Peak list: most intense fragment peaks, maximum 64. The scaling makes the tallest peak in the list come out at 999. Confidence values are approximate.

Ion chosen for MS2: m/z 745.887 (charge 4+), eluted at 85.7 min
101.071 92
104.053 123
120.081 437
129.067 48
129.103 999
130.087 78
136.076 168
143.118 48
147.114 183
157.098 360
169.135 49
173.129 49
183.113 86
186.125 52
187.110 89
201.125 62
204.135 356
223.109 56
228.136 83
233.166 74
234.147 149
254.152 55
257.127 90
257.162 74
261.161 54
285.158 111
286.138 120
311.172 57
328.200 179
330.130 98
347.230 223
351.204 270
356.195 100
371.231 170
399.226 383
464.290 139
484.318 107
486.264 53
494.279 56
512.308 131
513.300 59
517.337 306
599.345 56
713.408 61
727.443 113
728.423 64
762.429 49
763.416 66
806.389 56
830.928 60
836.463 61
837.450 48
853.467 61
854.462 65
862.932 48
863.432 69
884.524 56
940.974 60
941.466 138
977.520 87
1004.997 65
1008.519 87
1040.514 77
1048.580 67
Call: GLKPIVEFMSFNFSMQAIDHVVNSAAK (60%)
Observed mass: 2979.519 Da
Matched peaks: 147.114 y1; 884.524 b8; 129.103 y1-H2O; 130.087 y1-NH3; 201.125 y2-NH3; 143.118 a2; 101.071 immonium Q; 104.053 immonium M; 120.081 immonium F

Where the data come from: Species: Saccharomyces cerevisiae. The sample: material: mitochondria; genotype: wild type; method: Orbitrap Exploris 480, DDA positive mode. Enzyme: trypsin. Fragmented by HCD.